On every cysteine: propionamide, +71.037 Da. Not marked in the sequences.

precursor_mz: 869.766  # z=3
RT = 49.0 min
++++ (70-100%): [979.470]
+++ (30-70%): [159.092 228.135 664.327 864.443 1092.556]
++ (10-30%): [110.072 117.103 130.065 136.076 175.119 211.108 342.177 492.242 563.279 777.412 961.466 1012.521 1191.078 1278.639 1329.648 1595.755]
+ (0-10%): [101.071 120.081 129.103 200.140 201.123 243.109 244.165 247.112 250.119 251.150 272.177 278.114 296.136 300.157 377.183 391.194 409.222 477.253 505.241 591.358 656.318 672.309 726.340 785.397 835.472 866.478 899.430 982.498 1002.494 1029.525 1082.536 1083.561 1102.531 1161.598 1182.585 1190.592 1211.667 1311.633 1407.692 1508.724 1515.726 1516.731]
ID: VQNYVASHISTEWIDSLTATSER
How sure: 99%
Theoretical neutral mass: 2606.2613 Da
Share of listed intensity explained: 79%
Order taken from the database: V1-Q2, A6-I9, T11-E12, S21-E22
Assignments: 175.119: y1 | 391.194: y3 | 492.242: y4 | 563.279: y5 | 664.327: y6 | 777.412: y7 | 864.443: y8 | 979.470: y9 | 1092.556: y10 | 1278.639: y11 | 1508.724: y13 | 1595.755: y14 | 1002.494: y18^2 | 228.135: b2 | 342.177: b3 | 505.241: b4 | 1012.521: b9 | 1329.648: b12 | 1515.726: b13 | 961.466: y9-H2O | 211.108: b2-NH3 | 1082.536: b10-NH3 | 1182.585: b11-H2O | 1311.633: b12-H2O | 656.318: b12-H2O^2 | 200.140: a2 | 201.123: int(IS) | 243.109: int(QN) | 250.119: int(NY-CO) | 251.150: int(HI) | 278.114: int(NY) | 296.136: int(ASH) | 377.183: int(NYV) | 409.222: int(ASHI) | 101.071: immonium Q | 110.072: immonium H | 136.076: immonium Y | 159.092: immonium W | 1516.731: b13 iso1

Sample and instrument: Digest: trypsin. MS/MS acquired on Q Exactive.